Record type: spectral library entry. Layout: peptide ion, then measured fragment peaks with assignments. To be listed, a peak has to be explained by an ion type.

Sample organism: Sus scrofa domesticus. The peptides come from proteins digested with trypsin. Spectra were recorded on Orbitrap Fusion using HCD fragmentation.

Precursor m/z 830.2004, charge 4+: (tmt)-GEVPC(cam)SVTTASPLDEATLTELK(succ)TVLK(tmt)
102.055=5 = imm(E), 167.081=7 = internal SP-H2O, 169.133=10 = internal VP-CO, 183.149=7 = internal PL-CO, 185.092=16 = internal SP, 197.128=7 = internal VP
201.123=7 = internal VT, 211.144=7 = internal PL, 230.170=51 = tag ion, 326.171=17 = internal EVP, 376.275=100 = y1+, 416.234=14 = b2+
455.213=9 = internal PLDE, 487.308=11 = a3+, 489.360=92 = y2+, 515.302=71 = b3+, 526.250=6 = internal PLDEA, 588.427=28 = y3+
689.474=42 = y4+, 772.385=14 = b5+, 841.407=24 = b6-H2O+, 859.416=24 = b6+, 917.587=16 = y5+, 930.488=6 = a7+
958.484=20 = b7+, 1030.667=7 = y6+, 1059.523=7 = b8+, 1318.646=7 = b11+
Chance of being right: 0.90

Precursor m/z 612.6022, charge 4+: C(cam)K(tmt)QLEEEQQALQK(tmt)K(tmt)
101.071=14 = imm(Q), 102.055=9 = imm(E), 133.043=7 = a1+, 230.170=100 = tag ion, 323.681=46 = b3++, 367.270=11 = y2++
376.276=38 = y1+, 431.300=16 = y3++, 487.842=19 = y4++, 518.296=53 = b2+, 523.361=36 = y5++, 578.877=10 = y6-NH3++
587.389=26 = y6++, 618.358=7 = a3+, 642.907=18 = y7-NH3++, 646.354=23 = b3+, 651.417=17 = y7++, 715.939=10 = y8++
759.435=9 = b4+, 780.460=14 = y9++, 835.976=9 = y10-H2O++, 844.981=10 = y10++, 845.484=12 = y10++ isotope, 888.477=11 = b5+
1017.521=8 = b6+
Chance of being right: 0.99

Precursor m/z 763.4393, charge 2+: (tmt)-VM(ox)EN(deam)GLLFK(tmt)
120.081=12 = imm(F), 230.170=100 = tag ion, 301.244=33 = a1+, 329.238=19 = b1+, 376.276=46 = y1+, 412.276=5 = b2-CH4SO+
523.344=14 = y2+, 541.318=8 = b3-CH4SO+, 636.428=6 = y3+, 656.345=37 = b4-CH4SO+, 720.342=7 = b4+, 731.439=72 = precursor-CH4SO++
806.532=37 = y5+, 826.447=5 = b6-CH4SO+, 921.560=8 = y6+, 939.533=3 = b7-CH4SO+, 1050.600=3 = y7+, 1133.638=9 = y8-CH4SO+
1150.608=4 = b8+
Chance of being right: 0.99

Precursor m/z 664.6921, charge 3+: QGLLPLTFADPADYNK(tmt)
120.081=100 = imm(F), 136.075=23 = imm(Y), 158.092=5 = a2+, 186.087=7 = b2+, 230.170=46 = tag ion, 282.144=5 = b3-NH3+
284.124=19 = internal ADP, 294.181=9 = internal PLT-H2O, 299.171=25 = b3+, 312.191=9 = internal PLT, 334.140=5 = internal FAD, 376.275=37 = y1+
394.245=6 = b4-H2O+, 412.255=5 = b4+, 468.753=5 = y6++, 490.318=31 = y2+, 604.384=5 = b6-H2O+, 645.324=10 = internal PLTFAD
653.381=23 = y3+, 705.429=6 = b7-H2O+, 768.407=23 = y4+, 839.443=12 = y5+, 936.496=20 = y6+
Chance of being right: 0.99

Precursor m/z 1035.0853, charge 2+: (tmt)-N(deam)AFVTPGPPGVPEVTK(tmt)
155.081=5 = internal PG, 227.102=4 = internal PE, 230.170=89 = tag ion, 252.134=5 = internal PGP, 309.155=4 = internal GPPG, 345.197=100 = b1+
351.202=7 = internal PPGV, 376.275=34 = y1+, 406.208=9 = internal PGPPG, 416.234=22 = b2+, 477.322=19 = y2+, 505.276=14 = internal PGPPGV
535.307=12 = a3+, 563.302=37 = b3+, 576.391=16 = y3+, 576.845=8 = y9++, 634.375=22 = a4+, 653.882=5 = y11++
662.370=47 = b4+, 735.422=9 = a5+, 745.406=18 = b5-H2O+, 763.417=48 = b5+, 802.485=97 = y5+, 901.556=5 = y6+
917.490=15 = b7+, 958.573=5 = y7+, 1055.623=10 = y8+, 1150.615=4 = b10-H2O+, 1152.677=17 = y9+, 1209.695=6 = y10+
1306.754=19 = y11+
Chance of being right: 0.99